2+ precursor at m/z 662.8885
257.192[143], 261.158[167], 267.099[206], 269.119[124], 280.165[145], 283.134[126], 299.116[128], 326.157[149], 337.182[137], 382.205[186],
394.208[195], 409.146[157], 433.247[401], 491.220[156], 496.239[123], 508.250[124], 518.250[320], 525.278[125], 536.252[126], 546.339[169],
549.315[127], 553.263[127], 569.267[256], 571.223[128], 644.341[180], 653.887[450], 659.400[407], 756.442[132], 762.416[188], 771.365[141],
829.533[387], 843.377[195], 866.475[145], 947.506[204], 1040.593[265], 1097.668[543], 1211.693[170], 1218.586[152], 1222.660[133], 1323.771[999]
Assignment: INGPNGIIIATGKG
Certainty: 0.99
Molecular formula: C58H101N17O18; Error: +8.6 ppm; Share of listed intensity explained: 45%
Fragment matches: y3 = 261.158, b4 = 382.205, y5 = 433.247, b5 = 496.239, a6 = 525.278, b6-NH3 = 536.252, y6 = 546.339, y12++ = 549.315, b6 = 553.263, p-H2O++ = 653.887, y7 = 659.400, b8-NH3 = 762.416, y9 = 829.533, y11 = 1040.593, y12 = 1097.668, y13 = 1211.693

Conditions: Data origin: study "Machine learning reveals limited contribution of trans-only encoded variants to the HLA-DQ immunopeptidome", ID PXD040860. The specimen is from Homo sapiens. No protease was added before measurement. Instrument used: TripleTOF 5600.